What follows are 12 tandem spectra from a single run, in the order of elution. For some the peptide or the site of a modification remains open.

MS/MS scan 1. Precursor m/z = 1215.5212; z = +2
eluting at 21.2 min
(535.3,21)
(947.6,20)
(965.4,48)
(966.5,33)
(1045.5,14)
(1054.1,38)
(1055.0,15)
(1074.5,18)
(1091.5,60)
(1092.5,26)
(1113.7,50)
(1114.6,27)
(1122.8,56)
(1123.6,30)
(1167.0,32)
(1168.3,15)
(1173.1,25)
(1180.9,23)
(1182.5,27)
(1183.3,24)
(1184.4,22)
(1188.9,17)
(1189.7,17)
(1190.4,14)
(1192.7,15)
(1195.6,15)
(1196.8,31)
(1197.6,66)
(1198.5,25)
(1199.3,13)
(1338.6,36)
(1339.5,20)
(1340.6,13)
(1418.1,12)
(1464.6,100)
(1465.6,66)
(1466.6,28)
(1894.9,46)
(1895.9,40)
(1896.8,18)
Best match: GKHPDGEEDGNSDQSQASEATGGR as its M+1 isotope
Match probability: 0.90
Molecular formula: C93H145N33O44
Bond coverage: 5 of 23
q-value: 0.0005
Organism: Mus musculus
Peaks accounted for:
1091.5,y_11
1464.6,y_15
1894.9,y_19
1054.1,y_21^2
1122.8,y_22^2
535.3,b_5
965.4,b_9
1338.6,b_13
1074.5,y_11-17
1195.6,a_12
966.5,b_9 iso1
1092.5,y_11 iso1
1339.5,b_13 iso1
1465.6,y_15 iso1
1895.9,y_19 iso1

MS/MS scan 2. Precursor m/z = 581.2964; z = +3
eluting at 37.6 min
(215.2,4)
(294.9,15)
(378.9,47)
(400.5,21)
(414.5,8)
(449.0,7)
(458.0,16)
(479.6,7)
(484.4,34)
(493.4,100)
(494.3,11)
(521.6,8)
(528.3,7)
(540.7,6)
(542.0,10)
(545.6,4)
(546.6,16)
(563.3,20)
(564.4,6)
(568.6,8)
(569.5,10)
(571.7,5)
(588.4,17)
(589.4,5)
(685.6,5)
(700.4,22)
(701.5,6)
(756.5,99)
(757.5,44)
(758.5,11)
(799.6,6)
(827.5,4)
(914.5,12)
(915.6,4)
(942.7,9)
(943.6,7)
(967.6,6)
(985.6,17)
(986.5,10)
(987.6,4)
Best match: QTAASAGLVDAPAPSAASR as its M+1 isotope
Match probability: 0.80
Other possibilities: another sequence or form, probability 0.20
Peaks accounted for:
588.4,y_6
294.9,y_6^2
756.5,y_8
378.9,y_8^2
827.5,y_9
414.5,y_9^2
521.6,y_11^2
685.6,y_15^2
700.4,b_8
799.6,b_9
400.5,b_9^2
914.5,b_10
458.0,b_10^2
985.6,b_11
493.4,b_11^2
542.0,b_12^2
449.0,b_10-18^2
967.6,b_11-18
484.4,b_11-18^2
589.4,y_6 iso1
701.5,b_8 iso1
757.5,y_8 iso1
915.6,b_10 iso1
986.5,b_11 iso1

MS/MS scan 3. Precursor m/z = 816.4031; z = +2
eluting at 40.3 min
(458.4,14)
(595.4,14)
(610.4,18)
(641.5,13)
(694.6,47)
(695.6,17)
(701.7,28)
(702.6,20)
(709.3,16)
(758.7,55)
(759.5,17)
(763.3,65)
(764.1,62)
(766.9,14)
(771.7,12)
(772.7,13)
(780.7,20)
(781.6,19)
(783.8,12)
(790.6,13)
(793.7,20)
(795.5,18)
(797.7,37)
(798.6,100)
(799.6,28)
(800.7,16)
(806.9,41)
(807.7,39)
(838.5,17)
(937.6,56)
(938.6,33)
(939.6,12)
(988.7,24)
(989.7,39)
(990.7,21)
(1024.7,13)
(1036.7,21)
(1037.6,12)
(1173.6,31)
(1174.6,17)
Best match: DKVDHVVEVC[Carbamidomethyl]FQR as its M+1 isotope
Match probability: 0.99
Molecular formula: C70H111N21O22S
Bond coverage: 7 of 12
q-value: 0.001
Organism: Mus musculus
Peaks accounted for:
610.4,y_4
709.3,y_5
838.5,y_6
937.6,y_7
1036.7,y_8
1173.6,y_9
758.7,y_12^2
458.4,b_4
595.4,b_5
793.7,b_7
694.6,b_6 or y_11^2
806.9,precursor-18^2
938.6,y_7 iso1
1037.6,y_8 iso1
1174.6,y_9 iso1

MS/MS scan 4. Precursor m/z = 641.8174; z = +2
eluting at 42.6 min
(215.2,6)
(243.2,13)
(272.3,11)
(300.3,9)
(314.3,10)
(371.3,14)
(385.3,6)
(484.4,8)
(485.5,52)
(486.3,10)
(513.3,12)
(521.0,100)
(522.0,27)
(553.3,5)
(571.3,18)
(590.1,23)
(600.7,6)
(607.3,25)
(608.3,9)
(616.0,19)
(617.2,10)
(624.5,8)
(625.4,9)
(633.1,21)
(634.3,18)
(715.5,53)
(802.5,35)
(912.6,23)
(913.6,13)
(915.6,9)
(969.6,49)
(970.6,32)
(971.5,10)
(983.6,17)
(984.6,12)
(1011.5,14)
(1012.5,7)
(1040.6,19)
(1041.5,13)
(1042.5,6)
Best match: LEAPDADE[Carbamidomethyl]LPR
Match probability: 0.70
Other possibilities: another sequence or form, probability 0.30
Peaks accounted for:
272.3,y_2
385.3,y_3
571.3,y_4
969.6,y_8
485.5,y_8^2
1040.6,y_9
521.0,y_9^2
243.2,b_2
314.3,b_3
1011.5,b_9
553.3,y_4-18
215.2,a_2
983.6,a_9
633.1,precursor-18^2
970.6,y_8 iso1
1012.5,b_9 iso1
1041.5,y_9 iso1

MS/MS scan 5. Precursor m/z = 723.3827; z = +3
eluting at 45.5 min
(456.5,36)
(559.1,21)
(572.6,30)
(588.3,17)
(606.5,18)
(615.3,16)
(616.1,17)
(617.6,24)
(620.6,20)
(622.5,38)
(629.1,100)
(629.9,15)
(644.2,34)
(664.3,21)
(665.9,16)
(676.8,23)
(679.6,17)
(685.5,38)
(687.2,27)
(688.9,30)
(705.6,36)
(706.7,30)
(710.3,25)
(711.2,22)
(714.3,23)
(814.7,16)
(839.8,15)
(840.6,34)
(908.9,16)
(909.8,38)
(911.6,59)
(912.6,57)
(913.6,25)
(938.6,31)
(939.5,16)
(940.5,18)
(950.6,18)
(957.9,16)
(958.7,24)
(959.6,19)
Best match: DHVYLQLHHLPPEQLATR as its M+1 isotope
Match probability: 0.40
Other possibilities: DHVYLQ[Deamidated]LHHLPPEQLATR, probability 0.15; another sequence or form, probability 0.45
Deamidation and a 13C precursor both add about 1 Da.
Peaks accounted for, assuming the first:
588.3,y_5
911.6,y_8
456.5,y_8^2
908.9,y_15^2
957.9,y_16^2
629.1,b_10^2
572.6,b_9^2 or y_10-18^2

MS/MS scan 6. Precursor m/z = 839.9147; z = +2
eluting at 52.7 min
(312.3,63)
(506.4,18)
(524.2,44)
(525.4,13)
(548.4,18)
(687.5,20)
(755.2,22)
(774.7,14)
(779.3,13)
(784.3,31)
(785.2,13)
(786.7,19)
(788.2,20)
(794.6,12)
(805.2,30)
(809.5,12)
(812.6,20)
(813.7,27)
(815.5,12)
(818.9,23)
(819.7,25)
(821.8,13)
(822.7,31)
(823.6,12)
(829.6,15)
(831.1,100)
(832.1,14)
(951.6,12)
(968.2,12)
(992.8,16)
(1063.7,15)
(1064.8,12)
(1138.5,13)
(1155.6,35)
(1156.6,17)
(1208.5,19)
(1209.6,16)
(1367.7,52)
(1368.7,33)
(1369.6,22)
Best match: FPLIEQTYYPN[Deamidated]HR
Match probability: 0.99
Molecular formula: C79H111N19O22
Bond coverage: 6 of 12
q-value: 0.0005
Organism: Mus musculus
Peaks accounted for:
312.3,y_2
524.2,y_4
687.5,y_5
951.6,y_7
1208.5,y_9
829.6,b_7
992.8,b_8
1155.6,b_9
1367.7,b_11
506.4,y_4-18
812.6,b_7-17
1138.5,b_9-17
831.1,precursor-18^2
525.4,y_4 iso1
1156.6,b_9 iso1
1209.6,y_9 iso1
1368.7,b_11 iso1

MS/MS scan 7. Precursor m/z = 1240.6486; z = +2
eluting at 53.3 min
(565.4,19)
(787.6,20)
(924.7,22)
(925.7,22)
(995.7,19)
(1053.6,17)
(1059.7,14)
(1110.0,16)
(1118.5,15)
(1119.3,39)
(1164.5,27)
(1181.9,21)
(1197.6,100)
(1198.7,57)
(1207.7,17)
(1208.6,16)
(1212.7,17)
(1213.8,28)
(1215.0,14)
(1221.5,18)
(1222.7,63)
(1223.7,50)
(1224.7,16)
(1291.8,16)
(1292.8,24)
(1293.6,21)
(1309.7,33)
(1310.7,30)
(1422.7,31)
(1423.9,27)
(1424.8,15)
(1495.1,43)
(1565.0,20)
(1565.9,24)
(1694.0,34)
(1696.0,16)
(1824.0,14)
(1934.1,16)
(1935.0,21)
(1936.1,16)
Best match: LEATLQEEAAIQQEHLEELKR as its M+2 isotope
Match probability: 0.95
Molecular formula: C106H176N30O38
Bond coverage: 9 of 20
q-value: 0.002
Organism: Mus musculus
Peaks accounted for:
787.6,y_6
924.7,y_7
1053.6,y_8
1181.9,y_9
1309.7,y_10
1422.7,y_11
1565.0,y_13
1694.0,y_14
1934.1,b_17
1291.8,y_10-18
1292.8,y_10-17
1293.6,y_10-17 iso1
1310.7,y_10 iso1
1423.9,y_11 iso1
1565.9,y_13 iso1
1935.0,b_17 iso1

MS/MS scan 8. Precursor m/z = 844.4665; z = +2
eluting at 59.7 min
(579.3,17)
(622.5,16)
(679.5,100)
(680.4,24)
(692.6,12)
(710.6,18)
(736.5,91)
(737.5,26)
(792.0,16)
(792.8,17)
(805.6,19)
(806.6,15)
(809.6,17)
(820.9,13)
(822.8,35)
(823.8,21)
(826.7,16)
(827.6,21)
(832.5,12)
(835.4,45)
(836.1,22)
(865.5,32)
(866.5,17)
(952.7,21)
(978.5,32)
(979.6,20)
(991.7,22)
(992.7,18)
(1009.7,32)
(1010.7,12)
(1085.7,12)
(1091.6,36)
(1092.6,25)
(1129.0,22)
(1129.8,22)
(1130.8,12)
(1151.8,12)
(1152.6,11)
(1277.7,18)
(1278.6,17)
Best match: TPLVSVLLEGPPH[Carbamidomethyl]SGK
Match probability: 0.35
Other possibilities: another sequence or form, probability 0.65
Peaks accounted for:
679.5,y_6
736.5,y_7
865.5,y_8
978.5,y_9
1091.6,y_10
1277.7,y_12
710.6,b_7
952.7,b_9
1009.7,b_10
692.6,b_7-18
805.6,b_8-18
991.7,b_10-18
835.4,precursor-18^2
680.4,y_6 iso1
737.5,y_7 iso1
866.5,y_8 iso1
979.6,y_9 iso1
1010.7,b_10 iso1
1092.6,y_10 iso1
1278.6,y_12 iso1

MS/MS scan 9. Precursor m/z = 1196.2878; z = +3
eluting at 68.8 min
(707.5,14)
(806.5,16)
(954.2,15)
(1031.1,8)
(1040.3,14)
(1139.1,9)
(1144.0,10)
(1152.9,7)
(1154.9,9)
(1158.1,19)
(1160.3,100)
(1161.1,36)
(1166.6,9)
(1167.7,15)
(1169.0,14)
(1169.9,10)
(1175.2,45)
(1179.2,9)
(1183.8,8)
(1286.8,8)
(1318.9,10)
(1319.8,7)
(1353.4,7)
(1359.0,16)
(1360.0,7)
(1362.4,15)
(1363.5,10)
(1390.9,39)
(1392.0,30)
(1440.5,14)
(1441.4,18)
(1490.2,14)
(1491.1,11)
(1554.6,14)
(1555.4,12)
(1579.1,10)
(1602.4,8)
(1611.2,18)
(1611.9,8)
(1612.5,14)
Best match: DHIIEVVGSSM[Oxidation]PLIGDHQDEDKQLIVELVVNK as its M+1 isotope
Match probability: 0.70
Other possibilities: DHIIEVVGSSM[Oxidation]PLIGDHQ[Deamidated]DEDKQLIVELVVNK, probability 0.10; another sequence or form, probability 0.20
Deamidation and a 13C precursor both add about 1 Da.
Peaks accounted for, assuming the first:
1154.9,y_10
954.2,y_16^2
1040.3,y_18^2
1318.9,y_23^2
1362.4,y_24^2
1390.9,y_25^2
1440.5,y_26^2
1490.2,y_27^2
1554.6,y_28^2
1611.2,y_29^2
707.5,b_6
806.5,b_7
1353.4,y_24-18^2
1166.6,b_11-18

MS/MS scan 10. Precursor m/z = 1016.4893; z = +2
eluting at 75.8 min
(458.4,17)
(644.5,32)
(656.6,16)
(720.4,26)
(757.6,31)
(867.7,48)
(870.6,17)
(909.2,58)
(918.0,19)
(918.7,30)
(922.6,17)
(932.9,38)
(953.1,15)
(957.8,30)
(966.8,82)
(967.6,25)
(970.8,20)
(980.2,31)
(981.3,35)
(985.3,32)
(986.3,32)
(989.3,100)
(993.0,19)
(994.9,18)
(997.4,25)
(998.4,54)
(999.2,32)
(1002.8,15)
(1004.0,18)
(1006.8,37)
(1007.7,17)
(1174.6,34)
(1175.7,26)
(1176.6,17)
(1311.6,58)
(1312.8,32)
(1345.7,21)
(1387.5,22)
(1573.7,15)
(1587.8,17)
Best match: VPTFC[Carbamidomethyl]DHC[Carbamidomethyl]GSLLWGLLR as its M+1 isotope
Match probability: 0.90
Molecular formula: C91H139N25O24S2
Bond coverage: 10 of 16
Organism: Mus musculus
Peaks accounted for:
458.4,y_4
644.5,y_5
757.6,y_6
870.6,y_7
957.8,y_8
1174.6,y_10
1311.6,y_11
656.6,y_11^2
867.7,y_14^2
918.0,y_15^2
966.8,y_16^2
720.4,b_6
1387.5,b_12
1573.7,b_13
1006.8,precursor-18^2
1175.7,y_10 iso1
1312.8,y_11 iso1

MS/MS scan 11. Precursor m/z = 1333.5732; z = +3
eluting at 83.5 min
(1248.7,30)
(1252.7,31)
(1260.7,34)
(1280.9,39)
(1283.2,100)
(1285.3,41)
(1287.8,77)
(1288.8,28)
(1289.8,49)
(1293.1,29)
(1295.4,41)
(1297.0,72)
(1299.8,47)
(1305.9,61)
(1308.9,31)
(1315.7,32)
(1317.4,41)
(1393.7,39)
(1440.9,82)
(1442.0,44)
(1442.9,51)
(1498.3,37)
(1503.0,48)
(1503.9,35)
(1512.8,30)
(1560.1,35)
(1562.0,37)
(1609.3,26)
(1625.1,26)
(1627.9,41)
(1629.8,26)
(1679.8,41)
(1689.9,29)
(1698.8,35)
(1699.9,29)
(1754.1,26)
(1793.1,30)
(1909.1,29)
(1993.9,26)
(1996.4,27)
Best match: NEGIDLTHN[Deamidated]PEFTTC[Carbamidomethyl]EFYMAYADYHDLMEITEK
Match probability: 0.45
Other possibilities: N[Deamidated]EGIDLTHNPEFTTC[Carbamidomethyl]EFYMAYADYHDLMEITEK, probability 0.10; another sequence or form, probability 0.45
Too few site-determining ions to place the modification firmly.
Peaks accounted for, assuming the first:
1393.7,y_11
1627.9,y_13
1698.8,y_14
1503.0,y_24^2
1793.1,y_29^2
1252.7,y_31^3
1442.9,b_24^2
1625.1,b_27^2
1699.9,y_14 iso1

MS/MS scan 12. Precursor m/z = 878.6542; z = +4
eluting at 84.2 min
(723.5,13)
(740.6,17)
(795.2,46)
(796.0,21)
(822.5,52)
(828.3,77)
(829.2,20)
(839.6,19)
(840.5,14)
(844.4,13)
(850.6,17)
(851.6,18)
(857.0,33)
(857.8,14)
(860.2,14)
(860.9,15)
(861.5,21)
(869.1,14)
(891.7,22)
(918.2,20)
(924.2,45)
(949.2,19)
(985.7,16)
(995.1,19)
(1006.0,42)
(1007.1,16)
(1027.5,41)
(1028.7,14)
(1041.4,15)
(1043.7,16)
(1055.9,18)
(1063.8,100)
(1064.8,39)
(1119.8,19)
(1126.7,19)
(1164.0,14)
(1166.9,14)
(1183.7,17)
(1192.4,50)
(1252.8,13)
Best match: YSYLNVVGMVGSIDNDFC[Carbamidomethyl]GTDMTIGTDSALHR as its M+3 isotope
Match probability: 0.80
Other possibilities: YSYLNVVGMVGSIDN[Deamidated]DFC[Carbamidomethyl]GTDMTIGTDSALHR as its M+2 isotope, probability 0.10
Deamidation and a 13C precursor both add about 1 Da.
Organism: Mus musculus
Peaks accounted for, assuming the first:
891.7,y_16^2
949.2,y_17^2
1006.0,y_18^2
1063.8,y_19^2
1164.0,y_21^2
1192.4,y_22^2
795.2,y_22^3
828.3,y_23^3
924.2,y_26^3
995.1,y_28^3
740.6,b_6
839.6,b_7
1027.5,b_9
1126.7,b_10
723.5,b_6-17
1252.8,b_12-18
1028.7,b_9 iso1

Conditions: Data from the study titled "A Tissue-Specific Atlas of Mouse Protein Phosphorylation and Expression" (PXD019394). The sample was taken from Mus musculus. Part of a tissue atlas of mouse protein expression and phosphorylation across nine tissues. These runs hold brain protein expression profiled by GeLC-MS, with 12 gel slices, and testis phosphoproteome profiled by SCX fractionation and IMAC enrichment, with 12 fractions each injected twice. Experimental condition: run type: fraction series; material: brain; extract: whole proteome, in-gel tryptic digest; fraction: 6. Peptides were produced with trypsin as the protease. Instrument = LTQ Orbitrap; fragmentation = CID. Low-resolution MS/MS; allow 0.5 m/z on fragment masses.